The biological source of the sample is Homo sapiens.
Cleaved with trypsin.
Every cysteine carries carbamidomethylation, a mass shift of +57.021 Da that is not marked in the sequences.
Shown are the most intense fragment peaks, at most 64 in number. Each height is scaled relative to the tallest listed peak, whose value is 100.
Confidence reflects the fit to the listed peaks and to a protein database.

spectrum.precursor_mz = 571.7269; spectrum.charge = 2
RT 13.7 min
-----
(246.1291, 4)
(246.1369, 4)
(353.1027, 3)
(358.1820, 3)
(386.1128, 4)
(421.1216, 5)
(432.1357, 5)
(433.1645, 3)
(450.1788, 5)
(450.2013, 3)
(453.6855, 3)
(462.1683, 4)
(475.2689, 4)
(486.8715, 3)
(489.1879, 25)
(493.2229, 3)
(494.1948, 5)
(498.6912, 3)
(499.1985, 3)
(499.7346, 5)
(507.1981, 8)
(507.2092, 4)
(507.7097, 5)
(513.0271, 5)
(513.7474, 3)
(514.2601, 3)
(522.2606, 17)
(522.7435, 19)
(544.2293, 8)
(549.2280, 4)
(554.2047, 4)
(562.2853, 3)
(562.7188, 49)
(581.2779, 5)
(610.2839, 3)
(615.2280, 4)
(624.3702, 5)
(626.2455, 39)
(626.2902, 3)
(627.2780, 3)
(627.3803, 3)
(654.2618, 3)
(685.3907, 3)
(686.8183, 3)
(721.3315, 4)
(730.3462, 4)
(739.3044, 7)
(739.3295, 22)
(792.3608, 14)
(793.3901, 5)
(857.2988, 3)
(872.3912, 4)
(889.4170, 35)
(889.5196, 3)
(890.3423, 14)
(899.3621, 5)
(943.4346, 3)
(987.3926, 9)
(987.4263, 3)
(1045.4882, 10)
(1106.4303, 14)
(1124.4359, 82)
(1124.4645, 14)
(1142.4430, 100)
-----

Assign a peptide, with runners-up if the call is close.
ENCLHY[+79.9663]AR - 99%

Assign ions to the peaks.
1142.4430 [prec] | 562.7188 [prec-H2O++] | 626.2455 [y4] | 489.1879 [y3] | 739.3295 [y5] | 522.7435 [prec-H3PO4++] | 507.7097 [y7++ isotope] | 899.3621 [y6] | 450.1788 [y6++] | 507.2092 [y7++] | 386.1128 [b3-H2O] | 499.1985 [b4-H2O] | 498.6912 [y7-NH3++] | 654.2618 [b5]

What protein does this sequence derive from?
Zinc finger protein 592 (ZNF592, Q92610), residues 788 to 795.

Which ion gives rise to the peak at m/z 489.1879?
m/z 489.1879 is due to y3, that is, the last 3 residues (YAR), charge 1+.

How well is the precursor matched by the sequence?
By calculation the m/z is 571.7261, which means an error of +1.4 ppm.

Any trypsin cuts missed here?
Zero missed sites.